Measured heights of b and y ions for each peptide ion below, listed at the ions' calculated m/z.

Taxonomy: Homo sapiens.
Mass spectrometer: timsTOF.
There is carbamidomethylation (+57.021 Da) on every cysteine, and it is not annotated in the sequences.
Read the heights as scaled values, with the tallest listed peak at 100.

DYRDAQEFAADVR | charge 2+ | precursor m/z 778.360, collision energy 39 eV
274.19 66 y2
531.29 90 y5
550.23 34 b4
749.32 38 b6
807.40 54 y7
878.36 100 b7
935.46 29 y8
1121.52 27 y10
1167.51 76 b10
1282.53 35 b11

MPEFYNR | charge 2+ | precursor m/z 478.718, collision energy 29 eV
289.16 21 y2
358.14 35 b3
452.23 35 y3
599.29 48 y4
728.34 100 y5
825.39 7 y6

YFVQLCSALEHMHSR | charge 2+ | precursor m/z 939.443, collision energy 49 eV
311.14 59 b2
410.21 42 b3
530.25 100 y4
667.31 37 y5
796.35 87 y6
811.38 8 b6
909.44 36 y7
1340.62 42 y11

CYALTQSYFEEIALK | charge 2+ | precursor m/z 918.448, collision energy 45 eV
324.10 77 b2
331.23 32 y3
395.14 59 b3
508.22 34 b4
573.36 100 y5
609.27 16 b5
702.40 14 y6
824.36 32 b7
849.47 37 y7
1012.53 21 y8
1099.57 34 y9
1227.63 16 y10
1328.67 28 y11

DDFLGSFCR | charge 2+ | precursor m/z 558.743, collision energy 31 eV
335.15 11 y2
378.13 16 b3
482.22 12 y3
569.25 32 y4
626.27 100 y5
739.36 23 y6
886.42 17 y7

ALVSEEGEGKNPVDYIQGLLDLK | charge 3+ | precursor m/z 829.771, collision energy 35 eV
284.20 29 b3
371.23 59 b4
393.74 6 y7^2
488.31 41 y4
531.81 39 y9^2
557.77 68 b11^2
606.30 57 b12^2
629.31 33 b6
655.83 100 b13^2
658.41 12 y6
686.34 43 b7
687.39 28 y12^2
713.35 36 b14^2
744.41 26 y13^2
786.47 42 y7
794.88 47 b15^2
836.97 31 y15^2
851.42 43 b16^2
872.40 37 b9
899.56 28 y8
930.00 33 y17^2
994.52 30 y18^2
1059.04 37 y19^2
1062.62 42 y9
1102.56 43 y20^2
1114.54 37 b11
1114.56 12 b21^2
1177.65 47 y10

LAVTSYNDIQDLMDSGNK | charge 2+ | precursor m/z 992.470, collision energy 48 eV
385.24 73 b4
405.21 48 y4
472.28 38 b5
520.24 100 y5
635.34 78 b6
651.28 45 y6
749.38 47 b7
764.36 60 y7
864.41 22 b8
879.39 47 y8
1007.45 39 y9
1105.55 24 b10
1120.53 41 y10
1220.58 27 b11
1235.56 20 y11
1512.66 9 y13

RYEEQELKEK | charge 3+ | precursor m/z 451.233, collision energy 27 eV
320.17 51 b2
404.25 78 y3
449.21 96 b3
452.24 100 y7^2
517.33 56 y4
578.26 54 b4
646.38 58 y5
706.32 77 b5
835.36 44 b6
903.48 31 y7
948.44 30 b7

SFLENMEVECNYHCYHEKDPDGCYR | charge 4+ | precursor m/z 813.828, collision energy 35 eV
235.11 64 b2
348.19 56 b3
555.23 34 y4
570.24 50 y9^2
591.28 43 b5
767.31 49 y6
950.38 46 y14^2
1007.40 100 y15^2
1010.44 44 y8
1087.42 71 y16^2
1353.54 23 b11

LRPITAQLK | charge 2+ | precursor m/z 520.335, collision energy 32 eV
260.20 24 y2
270.19 17 b2
388.26 23 y3
480.33 25 b4
560.34 26 y5
581.38 16 b5
652.41 100 b6
673.42 16 y6
770.48 33 y7
780.47 76 b7
893.56 9 b8
926.58 14 y8

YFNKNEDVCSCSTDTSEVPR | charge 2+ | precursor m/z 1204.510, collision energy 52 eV
371.24 100 y3
796.36 51 b6
803.39 27 y7
1010.46 52 b8
1151.50 31 y10

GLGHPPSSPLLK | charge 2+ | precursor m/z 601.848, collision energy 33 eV
365.19 43 b4
462.25 41 b5
470.33 20 y4
557.37 17 y5
559.30 20 b6
644.40 33 y6
733.36 9 b8
741.45 37 y7
830.42 19 b9
838.50 100 y8
943.50 25 b10
1056.58 16 b11